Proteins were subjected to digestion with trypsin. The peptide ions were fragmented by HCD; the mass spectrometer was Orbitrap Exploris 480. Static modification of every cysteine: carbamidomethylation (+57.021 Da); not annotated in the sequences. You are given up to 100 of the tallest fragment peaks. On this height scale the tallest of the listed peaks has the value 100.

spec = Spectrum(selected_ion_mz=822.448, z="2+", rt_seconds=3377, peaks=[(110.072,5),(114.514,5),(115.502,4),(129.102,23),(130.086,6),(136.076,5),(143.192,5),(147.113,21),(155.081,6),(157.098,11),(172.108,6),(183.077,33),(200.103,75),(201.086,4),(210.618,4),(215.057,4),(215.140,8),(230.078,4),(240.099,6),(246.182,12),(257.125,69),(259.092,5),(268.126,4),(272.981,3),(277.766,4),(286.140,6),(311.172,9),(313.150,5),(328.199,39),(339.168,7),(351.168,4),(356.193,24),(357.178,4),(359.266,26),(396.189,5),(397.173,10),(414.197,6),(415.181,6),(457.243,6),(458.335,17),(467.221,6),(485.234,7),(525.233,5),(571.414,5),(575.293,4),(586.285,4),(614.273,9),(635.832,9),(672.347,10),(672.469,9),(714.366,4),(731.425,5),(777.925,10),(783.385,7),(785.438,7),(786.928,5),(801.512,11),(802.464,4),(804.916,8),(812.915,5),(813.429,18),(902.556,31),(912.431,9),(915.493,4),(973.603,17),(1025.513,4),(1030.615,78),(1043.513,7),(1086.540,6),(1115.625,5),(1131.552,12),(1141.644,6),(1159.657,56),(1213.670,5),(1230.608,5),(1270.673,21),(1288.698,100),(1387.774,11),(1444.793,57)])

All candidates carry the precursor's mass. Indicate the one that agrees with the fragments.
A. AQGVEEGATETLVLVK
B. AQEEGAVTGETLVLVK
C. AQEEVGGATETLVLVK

AQGVEEGATETLVLVK, listed as A. The b and y ions that match come to 20 for A, 10 for B and 14 for C.

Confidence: 99%
Peak annotations: 147.113 y1; 246.182 y2; 359.266 y3; 458.335 y4; 571.414 y5; 672.469 y6; 801.512 y7; 902.556 y8; 973.603 y9; 1030.615 y10; 1159.657 y11; 1288.698 y12; 1387.774 y13; 1444.793 y14; 786.928 y15^2+; 200.103 b2; 257.125 b3; 356.193 b4; 485.234 b5; 614.273 b6; 129.102 y1-H2O; 130.086 y1-NH3; 1141.644 y11-H2O; 777.925 y15-H2O^2+; 183.077 b2-NH3; 240.099 b3-NH3; 339.168 b4-NH3; 467.221 b5-H2O; 172.108 a2; 328.199 a4; 457.243 a5; 586.285 a6; 157.098 internal-GV; 215.140 internal-TL; 259.092 internal-EE; 286.140 internal-GVE; 414.197 internal-QGVE; 415.181 internal-GVEE